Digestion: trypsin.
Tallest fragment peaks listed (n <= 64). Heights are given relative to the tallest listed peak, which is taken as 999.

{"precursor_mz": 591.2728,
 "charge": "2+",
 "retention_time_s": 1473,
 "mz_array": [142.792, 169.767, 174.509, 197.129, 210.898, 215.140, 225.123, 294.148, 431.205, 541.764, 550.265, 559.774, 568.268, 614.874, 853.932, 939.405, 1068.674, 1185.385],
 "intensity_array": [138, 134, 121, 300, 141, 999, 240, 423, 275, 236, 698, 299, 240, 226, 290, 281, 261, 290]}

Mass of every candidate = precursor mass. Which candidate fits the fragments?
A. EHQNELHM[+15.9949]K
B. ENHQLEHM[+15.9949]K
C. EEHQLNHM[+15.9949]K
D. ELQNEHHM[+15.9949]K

D (ELQNEHHM[+15.9949]K). Matching b and y ions: 2 for A, 2 for B, 2 for C and 4 for D.

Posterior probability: 0.99
Fragment assignments: 215.140 -> a2, 225.123 -> b2-H2O, 294.148 -> y2, 431.205 -> y3, 568.268 -> y4, 939.405 -> y7